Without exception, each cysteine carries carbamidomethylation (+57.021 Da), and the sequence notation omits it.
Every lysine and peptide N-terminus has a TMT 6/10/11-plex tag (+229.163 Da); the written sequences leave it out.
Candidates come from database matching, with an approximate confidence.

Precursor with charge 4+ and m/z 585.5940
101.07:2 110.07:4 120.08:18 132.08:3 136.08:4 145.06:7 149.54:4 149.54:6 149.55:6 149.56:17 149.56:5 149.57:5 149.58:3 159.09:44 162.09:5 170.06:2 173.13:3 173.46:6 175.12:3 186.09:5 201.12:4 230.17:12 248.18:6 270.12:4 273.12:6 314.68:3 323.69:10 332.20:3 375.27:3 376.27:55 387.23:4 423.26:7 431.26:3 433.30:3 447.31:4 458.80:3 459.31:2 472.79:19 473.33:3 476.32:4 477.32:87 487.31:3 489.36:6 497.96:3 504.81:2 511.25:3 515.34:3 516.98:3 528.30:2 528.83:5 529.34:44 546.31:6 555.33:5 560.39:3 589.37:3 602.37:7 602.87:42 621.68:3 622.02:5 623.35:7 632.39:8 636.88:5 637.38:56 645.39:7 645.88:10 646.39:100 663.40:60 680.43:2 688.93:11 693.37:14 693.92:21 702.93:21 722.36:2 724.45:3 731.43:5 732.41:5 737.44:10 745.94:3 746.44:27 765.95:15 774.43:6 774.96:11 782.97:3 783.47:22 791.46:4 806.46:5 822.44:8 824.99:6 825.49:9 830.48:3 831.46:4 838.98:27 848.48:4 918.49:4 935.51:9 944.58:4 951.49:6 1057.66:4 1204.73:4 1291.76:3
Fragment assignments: 376.27: y1, 477.32: y2, 663.40: y3, 332.20: y3²⁺, 791.46: y4, 848.48: y5, 935.51: y6, 423.26: b3²⁺, 944.58: b4, 472.79: b4²⁺, 1057.66: b5, 529.34: b5²⁺, 1204.73: b6, 602.87: b6²⁺, 1291.76: b7, 646.39: b7²⁺, 702.93: b8²⁺, 746.44: b9²⁺, 774.96: b10²⁺, 838.98: b11²⁺, 459.31: y2-H2O, 645.39: y3-H2O, 323.69: y3-NH3²⁺, 774.43: y4-NH3, 387.23: y4-H2O²⁺, 830.48: y5-H2O, 831.46: y5-NH3, 918.49: y6-NH3, 637.38: b7-H2O²⁺, 693.92: b8-H2O²⁺, 737.44: b9-H2O²⁺, 765.95: b10-H2O²⁺, 145.06: internal-SG, 173.13: internal-SI-CO, 186.09: internal-GQ, 201.12: internal-SI, 273.12: internal-SGQ, 487.31: internal-KE, 101.07: imm. Q, 120.08: imm. F, 159.09: imm. W, 230.17: intact tag
Call: EKEVLFSISGQWTK (confident, 98%)
PTMs: only the fixed ones | Molecular formula: C100[13C]12H178N21[15N]3O29 | Bonds covered: 11 of 13 | Species: Chaetomium thermophilum

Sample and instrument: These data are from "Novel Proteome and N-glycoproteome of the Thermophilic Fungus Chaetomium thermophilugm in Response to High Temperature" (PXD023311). The specimen is from Thermochaetoides thermophila. The sample: strain: CGMCC 3.17990; material: mycelium; medium: CCM medium; time: 3 days growth; temperature: 30, 50 and 55 °C mixed in one TMT set; fraction: 17. The digesting enzyme was trypsin. These are HCD spectra acquired on Q Exactive Plus.